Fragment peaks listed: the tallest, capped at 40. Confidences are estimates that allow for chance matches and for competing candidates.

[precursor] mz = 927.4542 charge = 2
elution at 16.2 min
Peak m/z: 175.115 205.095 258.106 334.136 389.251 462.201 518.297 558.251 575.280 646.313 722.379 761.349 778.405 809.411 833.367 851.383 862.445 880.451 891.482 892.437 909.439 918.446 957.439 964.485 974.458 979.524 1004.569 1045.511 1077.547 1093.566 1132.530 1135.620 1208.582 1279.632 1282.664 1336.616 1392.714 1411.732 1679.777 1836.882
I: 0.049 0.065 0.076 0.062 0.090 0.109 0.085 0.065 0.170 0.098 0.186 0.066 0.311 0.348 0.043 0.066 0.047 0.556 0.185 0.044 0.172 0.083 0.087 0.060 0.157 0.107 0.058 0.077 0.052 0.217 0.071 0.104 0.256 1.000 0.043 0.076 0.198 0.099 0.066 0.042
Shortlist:
#1 GFEQIADNVASGFETIR - 99%
Modifications: none | Calculated monoisotopic mass: 1852.8955 Da | Precursor error: -0.9 ppm | Share of listed intensity explained: 77% | Cleavages seen: 13 of 16 | Precursor neutral mass: 1852.894 Da | Residues the ladder does not order: G1-F2, G12-F13, T15-I16
Peak labels:
b2 205.095
internal EQ 258.106
b3 334.136
y3 389.251
b4 462.201
y4 518.297
b5-17 558.251
b5 575.280
b6 646.313
y6 722.379
b7 761.349
y7 809.411
y8-18 862.445
y8 880.451
p-18^2+ 918.446
b9-17 957.439
b9 974.458
y9 979.524
b10 1045.511
y10 1093.566
b11 1132.530
y11 1208.582
y12 1279.632
b13 1336.616
y13 1392.714
b16 1679.777

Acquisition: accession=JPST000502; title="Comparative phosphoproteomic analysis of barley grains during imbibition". Sample conditions: organism: Hordeum vulgare; strain: Golden Promise; material: embryo; extract: phosphopeptide enrichment (HAMMOC, titania). Peptides were produced with trypsin as the protease. Measurements were performed with TripleTOF 5600 as the instrument.